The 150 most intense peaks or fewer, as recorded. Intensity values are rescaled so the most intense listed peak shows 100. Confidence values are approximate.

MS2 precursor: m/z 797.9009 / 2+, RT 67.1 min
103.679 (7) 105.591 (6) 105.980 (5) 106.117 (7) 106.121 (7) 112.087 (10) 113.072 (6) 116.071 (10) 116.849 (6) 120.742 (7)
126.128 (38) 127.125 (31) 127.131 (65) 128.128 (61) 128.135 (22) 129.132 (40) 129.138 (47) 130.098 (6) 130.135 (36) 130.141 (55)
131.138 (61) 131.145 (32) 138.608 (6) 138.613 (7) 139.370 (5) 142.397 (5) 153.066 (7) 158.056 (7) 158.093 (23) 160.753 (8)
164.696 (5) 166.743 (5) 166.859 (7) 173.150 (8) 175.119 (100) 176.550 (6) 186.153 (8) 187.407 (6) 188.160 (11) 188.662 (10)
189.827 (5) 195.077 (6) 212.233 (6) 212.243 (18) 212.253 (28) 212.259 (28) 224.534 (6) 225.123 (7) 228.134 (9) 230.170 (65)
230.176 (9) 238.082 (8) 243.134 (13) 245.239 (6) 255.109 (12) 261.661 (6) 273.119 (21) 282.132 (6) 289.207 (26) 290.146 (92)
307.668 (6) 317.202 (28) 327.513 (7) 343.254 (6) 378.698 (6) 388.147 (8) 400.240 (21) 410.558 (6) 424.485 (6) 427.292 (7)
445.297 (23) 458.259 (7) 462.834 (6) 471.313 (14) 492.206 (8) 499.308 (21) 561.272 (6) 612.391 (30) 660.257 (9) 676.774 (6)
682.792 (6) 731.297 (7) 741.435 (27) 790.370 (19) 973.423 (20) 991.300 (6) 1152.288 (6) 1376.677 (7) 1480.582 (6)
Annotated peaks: 175.119 y1; 290.146 y2; 492.206 y4; 790.370 y7; 317.202 b1; 158.093 y1-NH3; 273.119 y2-NH3; 388.147 y3-NH3; 660.257 y6-NH3; 400.240 b2-CH4SO; 499.308 b3-CH4SO; 612.391 b4-CH4SO; 741.435 b5-CH4SO; 289.207 a1; 112.087 Imm-R-NH3; 230.170 whole tag; 126.128 tag reporter; 127.125 tag reporter; 127.131 tag reporter; 128.128 tag reporter; 128.135 tag reporter; 129.132 tag reporter; 129.138 tag reporter; 130.135 tag reporter; 130.141 tag reporter; 131.138 tag reporter; 131.145 tag reporter
Leading candidate: [+229.1629]-SM[+15.9949]VLELNASDDR
Confidence: very likely, 90%
Monoisotopic mass: 1593.7871 Da
Matched intensity: 66%
Backbone bonds with an ion: 5 of 11
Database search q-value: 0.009
Protein match: Activator 1 subunit 5 (RfC3, Q9VKW3)
Species: Drosophila melanogaster
Precursor neutral mass: 1593.787 Da
Order not fixed by the main ion series: M2-E5, L6-A8, S9-D10

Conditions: The biological material was derived from Drosophila melanogaster. Sample details: material: whole embryos; time: 3-5 h after egg laying (post-MZT); extract: iPOND streptavidin pull-down of EdU-labelled nascent chromatin; multiplexed conditions: EdU pulse and thymidine chase replicates. Proteolysis was carried out with trypsin. For these spectra the fragmentation method was HCD.